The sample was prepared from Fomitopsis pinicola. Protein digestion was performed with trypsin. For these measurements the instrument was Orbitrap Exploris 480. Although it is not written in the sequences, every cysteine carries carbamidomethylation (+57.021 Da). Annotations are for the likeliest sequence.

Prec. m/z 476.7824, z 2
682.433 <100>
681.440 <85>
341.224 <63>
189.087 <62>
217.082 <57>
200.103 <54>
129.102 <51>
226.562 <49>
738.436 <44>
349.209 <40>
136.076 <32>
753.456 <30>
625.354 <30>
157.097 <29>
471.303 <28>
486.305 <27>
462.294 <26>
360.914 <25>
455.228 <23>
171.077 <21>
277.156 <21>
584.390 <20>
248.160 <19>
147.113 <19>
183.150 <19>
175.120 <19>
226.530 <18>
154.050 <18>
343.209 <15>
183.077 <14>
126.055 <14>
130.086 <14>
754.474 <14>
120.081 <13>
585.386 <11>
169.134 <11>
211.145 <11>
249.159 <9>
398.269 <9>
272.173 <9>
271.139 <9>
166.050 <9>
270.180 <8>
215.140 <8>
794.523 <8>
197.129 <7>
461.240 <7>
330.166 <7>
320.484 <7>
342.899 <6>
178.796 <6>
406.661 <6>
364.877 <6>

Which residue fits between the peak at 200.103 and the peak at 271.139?
The step is 71.036; alanine (A) has residue mass 71.037 and matches it.

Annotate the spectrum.
175.120 y1
183.077 b2-NH3
200.103 b2
271.139 b3
486.305 y4
682.433 y6
753.456 y7

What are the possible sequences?
AQAPVPTLR
Estimated confidence: 95%
Competing matches: none found
Probably mixed in: SELYITTK, charge 2, m/z 477.76; its peaks: y1 147.113, b2 217.082, y2 248.160, b3 330.166, y3 349.209, y4 462.294, y5 625.354, y6 738.436